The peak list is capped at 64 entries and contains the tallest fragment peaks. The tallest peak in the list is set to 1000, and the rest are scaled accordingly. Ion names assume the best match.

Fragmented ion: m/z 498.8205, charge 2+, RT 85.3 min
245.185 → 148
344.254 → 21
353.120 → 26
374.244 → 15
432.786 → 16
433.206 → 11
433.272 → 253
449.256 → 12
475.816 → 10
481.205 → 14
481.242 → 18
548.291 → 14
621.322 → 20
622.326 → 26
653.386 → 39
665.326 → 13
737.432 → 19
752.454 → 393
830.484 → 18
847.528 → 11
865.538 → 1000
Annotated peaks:
y(2): 245.185
y(3): 344.254
b(6): 653.386
b(7): 752.454
b(8): 865.538
b(8)-18: 847.528
Putative IDs:
* VPLETIVII - strong
* PILLTDVLI - very weak
Different peptides fit this precursor.
Theoretical neutral mass: 995.6267 Da
Protein's organism: Homo sapiens
Precursor neutral mass: 995.626 Da
Stretches of unproven order: V1-I6

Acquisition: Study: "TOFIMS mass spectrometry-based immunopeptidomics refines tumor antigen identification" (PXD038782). Source organism: Homo sapiens. Sample details: extract: HLA ligand immunoaffinity purification; method: Orbitrap Fusion Lumos DDA. Undigested sample; no protease applied. The experiment used CID for fragmentation.